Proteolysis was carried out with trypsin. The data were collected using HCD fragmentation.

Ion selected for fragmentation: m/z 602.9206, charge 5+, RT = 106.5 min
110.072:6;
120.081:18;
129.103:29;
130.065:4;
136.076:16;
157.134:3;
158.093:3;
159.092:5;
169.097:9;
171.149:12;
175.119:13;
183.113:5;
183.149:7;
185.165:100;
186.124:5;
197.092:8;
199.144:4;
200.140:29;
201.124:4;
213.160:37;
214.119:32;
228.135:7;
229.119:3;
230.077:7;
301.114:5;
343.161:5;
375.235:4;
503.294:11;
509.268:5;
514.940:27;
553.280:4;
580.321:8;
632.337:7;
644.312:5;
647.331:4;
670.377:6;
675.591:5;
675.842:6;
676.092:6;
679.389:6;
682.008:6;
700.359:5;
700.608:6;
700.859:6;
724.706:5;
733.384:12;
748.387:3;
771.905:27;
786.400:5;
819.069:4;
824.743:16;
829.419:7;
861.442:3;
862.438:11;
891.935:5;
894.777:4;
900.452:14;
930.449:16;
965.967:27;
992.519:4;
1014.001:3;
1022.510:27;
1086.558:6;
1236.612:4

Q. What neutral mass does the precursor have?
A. 3009.567 Da, which is the difference m/z − 1.00728 multiplied by 5.

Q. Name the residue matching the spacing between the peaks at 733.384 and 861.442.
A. Gap 128.058: glutamine (Q), residue mass 128.059.

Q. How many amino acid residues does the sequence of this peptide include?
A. 26 residues in total.

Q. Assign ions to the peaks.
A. 120.081 = F immonium | 136.076 = Y immonium | 158.093 = y1-NH3 | 171.149 = int VV-CO | 175.119 = y1 | 183.113 = int SL-H2O | 185.165 = a2 | 186.124 = int VN-CO | 199.144 = int VV | 200.140 = int AK | 201.124 = int SL | 213.160 = b2 | 214.119 = int VN | 228.135 = int NI | 229.119 = int ID | 230.077 = int DN | 301.114 = int DNA | 343.161 = int NID | 375.235 = y3 | 503.294 = y4 | 514.940 = y12+++ | 553.280 = y13+++ | 632.337 = y5 | 644.312 = y16+++ | 682.008 = y17+++ | 724.706 = y18+++ | 733.384 = y6 | 748.387 = y19+++ | 771.905 = y12++ | 786.400 = y20+++ | 824.743 = y21+++ | 829.419 = y13++ | 861.442 = y7 | 862.438 = y22+++ | 900.452 = y23+++ | 930.449 = y15++ | 965.967 = y16++ | 1014.001 = y17-NH3++ | 1022.510 = y17++ | 1086.558 = y18++ | 1236.612 = y21++

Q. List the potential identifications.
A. LVVNIDNAKLASDDFRSKYQTEQSLR (99%)

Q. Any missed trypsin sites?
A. Cleavage was missed after K9, R16 and K18, for a total of 3.